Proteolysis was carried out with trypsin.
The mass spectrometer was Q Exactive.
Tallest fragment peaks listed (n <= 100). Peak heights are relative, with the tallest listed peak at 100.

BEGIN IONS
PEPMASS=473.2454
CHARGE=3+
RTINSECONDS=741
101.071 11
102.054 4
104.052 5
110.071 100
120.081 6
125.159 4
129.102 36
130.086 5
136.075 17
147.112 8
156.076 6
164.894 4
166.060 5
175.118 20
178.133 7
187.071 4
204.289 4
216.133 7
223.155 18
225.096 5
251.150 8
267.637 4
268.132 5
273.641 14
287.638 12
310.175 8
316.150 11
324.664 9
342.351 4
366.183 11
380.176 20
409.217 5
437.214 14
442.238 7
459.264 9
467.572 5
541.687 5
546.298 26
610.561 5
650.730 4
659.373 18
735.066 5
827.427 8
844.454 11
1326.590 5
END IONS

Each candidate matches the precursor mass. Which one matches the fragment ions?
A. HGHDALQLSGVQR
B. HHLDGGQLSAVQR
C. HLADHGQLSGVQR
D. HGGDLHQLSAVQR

HLADHGQLSGVQR, candidate C. Looking at matched b and y ions, we get 6 for A, 1 for B, 10 for C and 1 for D.

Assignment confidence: 90%
Fragment assignments:
y1+ +R 175.118
y4+ +GVQ 459.264
y5+ +S 546.298
y6+ +L 659.373
y8+ +GQ 844.454
y10+++ +DH 366.183
b2+ +HL 251.150
b4+ +AD 437.214
b5++ +H 287.638
b6++ +G 316.150
b7++ +Q 380.176
y4-NH3+ 442.238
y8-NH3+ 827.427
a2+ 223.155
a4+ 409.217
prec-NH3+++ 467.572
internal AD 187.071
imm. Q 101.071
imm. H 110.071